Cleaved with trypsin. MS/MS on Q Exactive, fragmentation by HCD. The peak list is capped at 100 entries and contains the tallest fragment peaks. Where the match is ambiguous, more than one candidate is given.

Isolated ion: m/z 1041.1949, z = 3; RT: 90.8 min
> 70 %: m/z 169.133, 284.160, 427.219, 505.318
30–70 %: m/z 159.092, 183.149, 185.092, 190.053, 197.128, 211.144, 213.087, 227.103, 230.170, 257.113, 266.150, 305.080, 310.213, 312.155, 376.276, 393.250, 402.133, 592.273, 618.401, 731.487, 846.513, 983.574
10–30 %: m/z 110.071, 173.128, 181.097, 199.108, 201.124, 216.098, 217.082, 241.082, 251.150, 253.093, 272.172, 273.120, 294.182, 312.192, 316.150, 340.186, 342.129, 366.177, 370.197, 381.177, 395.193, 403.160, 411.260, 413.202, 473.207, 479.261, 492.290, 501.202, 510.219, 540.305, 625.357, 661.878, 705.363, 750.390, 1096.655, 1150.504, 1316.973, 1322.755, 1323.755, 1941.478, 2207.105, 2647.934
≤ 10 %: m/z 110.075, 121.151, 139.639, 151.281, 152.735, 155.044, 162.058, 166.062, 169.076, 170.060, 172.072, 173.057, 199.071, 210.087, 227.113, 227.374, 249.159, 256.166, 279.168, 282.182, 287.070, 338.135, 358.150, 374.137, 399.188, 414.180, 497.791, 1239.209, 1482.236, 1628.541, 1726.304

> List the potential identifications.
[Acetyl]-M[Oxidation]DPVSEWGNTPLVTVDPEIHDLIEK[TMT6plex]
Confidence: firm

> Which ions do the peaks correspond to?
mz,ion
110.071,immonium H
159.092,immonium W
162.058,a1
190.053,b1
230.170,cleaved tag
241.082,b2-CH4SO
266.150,internal-PVS-H2O
273.120,internal-GNT
284.160,internal-PVS
287.070,b2-H2O
294.182,internal-TPL-H2O
305.080,b2
310.213,internal-PLV
312.155,internal-DPV
312.192,internal-TPL
316.150,internal-VSE
338.135,b3-CH4SO
340.186,internal-PEI
342.129,internal-DPE
358.150,internal-WGN
366.177,internal-IHD
374.137,a3
376.276,y1
399.188,internal-DPVS
402.133,b3
403.160,internal-SEW
411.260,internal-TPLV
413.202,internal-PVSE
473.207,a4
479.261,internal-IHDL
492.290,y6^2
501.202,b4
505.318,y2
592.273,internal-PEIHD
618.401,y3
625.357,internal-PLVTVD
661.878,y9^2
731.487,y4
846.513,y5
983.574,y6
1096.655,y7
1322.755,y9
1323.755,y9 M+1

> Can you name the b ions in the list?
b1, b2, b3 and b4.

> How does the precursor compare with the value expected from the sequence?
The error is +3.2 ppm relative to the theoretical m/z of 1041.1916.

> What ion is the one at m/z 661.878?
At m/z 661.878: y9^2, corresponding to the last 9 residues (PEIHDLIEK), charge 2+.